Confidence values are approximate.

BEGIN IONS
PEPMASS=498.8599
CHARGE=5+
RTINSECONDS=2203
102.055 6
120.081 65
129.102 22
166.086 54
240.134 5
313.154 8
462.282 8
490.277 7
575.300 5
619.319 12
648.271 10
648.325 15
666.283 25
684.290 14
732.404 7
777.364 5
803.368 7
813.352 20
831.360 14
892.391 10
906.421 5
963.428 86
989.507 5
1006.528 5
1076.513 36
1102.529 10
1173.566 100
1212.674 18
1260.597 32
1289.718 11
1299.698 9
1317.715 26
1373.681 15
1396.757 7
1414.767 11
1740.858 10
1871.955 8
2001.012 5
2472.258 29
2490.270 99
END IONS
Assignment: [Gln->pyro-Glu]-QKLHELQEKLSPLGEEMRDRA - firm, 99%
Elemental formula: C106H176N32O35S
Calculated monoisotopic mass: 2489.2697 Da
Explained intensity: 64%
Bond coverage: 12 of 20
Source protein: Apolipoprotein A-I (APOA1, P02647)
Taxon: Homo sapiens
Peak identities:
mz,ion
648.325,y5
777.364,y6
963.428,y8
1076.513,y9
1173.566,y10
1260.597,y11
1373.681,y12
1871.955,y16
2001.012,y17
240.134,b2
490.277,b4
619.319,b5
732.404,b6
989.507,b8
1317.715,b11
1414.767,b12
1740.858,y15-H2O
1212.674,b10-H2O
1299.698,b11-H2O
1396.757,b12-H2O
462.282,a4
1289.718,a11
2490.270,parent
102.055,imm. E

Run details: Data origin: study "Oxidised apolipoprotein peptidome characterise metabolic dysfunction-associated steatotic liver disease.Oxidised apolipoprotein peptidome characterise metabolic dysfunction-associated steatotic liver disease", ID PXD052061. The biological source of the sample is Homo sapiens. Recorded for this sample: material: serum. These are peptides measured without any protease digest. Instrument | Q Exactive.